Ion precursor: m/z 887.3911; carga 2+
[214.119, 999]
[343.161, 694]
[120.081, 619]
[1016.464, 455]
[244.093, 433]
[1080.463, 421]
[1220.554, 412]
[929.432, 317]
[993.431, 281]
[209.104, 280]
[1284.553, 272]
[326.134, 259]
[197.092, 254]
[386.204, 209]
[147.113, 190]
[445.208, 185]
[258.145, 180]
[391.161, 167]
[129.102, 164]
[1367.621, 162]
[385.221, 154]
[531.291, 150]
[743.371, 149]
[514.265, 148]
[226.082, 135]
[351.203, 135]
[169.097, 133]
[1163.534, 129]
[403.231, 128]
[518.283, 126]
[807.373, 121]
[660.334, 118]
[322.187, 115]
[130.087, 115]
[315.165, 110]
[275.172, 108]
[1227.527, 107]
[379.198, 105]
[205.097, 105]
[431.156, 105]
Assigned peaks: [(120.081, "imm. F"), (129.102, "y1-H2O"), (130.087, "y1-NH3"), (147.113, "y1"), (197.092, "b2-NH3"), (205.097, "int(FG)"), (214.119, "b2"), (226.082, "int(NE-H2O)"), (244.093, "int(NE)"), (258.145, "y2-NH3"), (275.172, "y2"), (315.165, "a3"), (326.134, "b3-NH3"), (343.161, "b3"), (385.221, "y3-H2O"), (386.204, "y3-NH3"), (391.161, "int(NEF)"), (403.231, "y3"), (514.265, "y4-NH3"), (531.291, "y4"), (660.334, "y5"), (743.371, "y6-CH4SO"), (807.373, "y6"), (929.432, "y8-CH4SO"), (993.431, "y8"), (1016.464, "y9-CH4SO"), (1080.463, "y9"), (1163.534, "y10-CH4SO"), (1220.554, "y11-CH4SO"), (1227.527, "y10"), (1284.553, "y11"), (1367.621, "y12-CH4SO")]
Interpretation: VNEFGFSGEM(+15.99)EQQQK - almost certain, 99%
PTMs: oxidation on M10 | Chemical formula: C75H112N20O28S | Share of listed intensity explained: 87% | Backbone bonds with an ion: 12 of 14 | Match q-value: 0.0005 | Precursor neutral mass: 1772.768 Da

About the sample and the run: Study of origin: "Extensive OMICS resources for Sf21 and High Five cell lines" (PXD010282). The study's record names Spodoptera frugiperda and Trichoplusia ni. Sample details: strain: Sf21; material: cells; extract: tryptic peptides, high pH reversed-phase prefractionated; method: MaxQuant Andromeda peak list, HCD FTMS. The proteins had been digested by trypsin. Multiply charged fragments may be listed at their singly charged m/z, since the data were charge-deconvoluted.